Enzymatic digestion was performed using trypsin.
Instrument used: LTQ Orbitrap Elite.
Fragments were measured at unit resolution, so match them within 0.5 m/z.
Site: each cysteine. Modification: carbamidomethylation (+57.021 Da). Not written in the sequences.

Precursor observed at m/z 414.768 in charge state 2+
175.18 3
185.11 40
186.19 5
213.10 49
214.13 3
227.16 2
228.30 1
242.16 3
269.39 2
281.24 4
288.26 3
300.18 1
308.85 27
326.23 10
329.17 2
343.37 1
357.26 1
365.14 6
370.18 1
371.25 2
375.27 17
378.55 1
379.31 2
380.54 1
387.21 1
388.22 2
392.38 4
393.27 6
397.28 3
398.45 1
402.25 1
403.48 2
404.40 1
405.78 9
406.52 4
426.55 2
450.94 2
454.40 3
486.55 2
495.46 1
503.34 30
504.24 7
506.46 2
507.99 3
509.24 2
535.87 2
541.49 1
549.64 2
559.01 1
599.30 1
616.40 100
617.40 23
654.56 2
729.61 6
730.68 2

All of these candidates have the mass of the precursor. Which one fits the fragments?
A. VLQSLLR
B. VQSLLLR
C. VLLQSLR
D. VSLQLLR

C, namely VLLQSLR. The counts of b and y ions that match are 9 for A, 7 for B, 13 for C and 7 for D.

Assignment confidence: firm
Ions assigned:
175.18 y1+
288.26 y2+
375.27 y3+
503.34 y4+
616.40 y5+
308.85 y5++
729.61 y6+
213.10 b2+
326.23 b3+
454.40 b4+
654.56 b6+
185.11 a2+
405.78 p-H2O++
504.24 y4+ isotope
617.40 y5+ isotope
730.68 y6+ isotope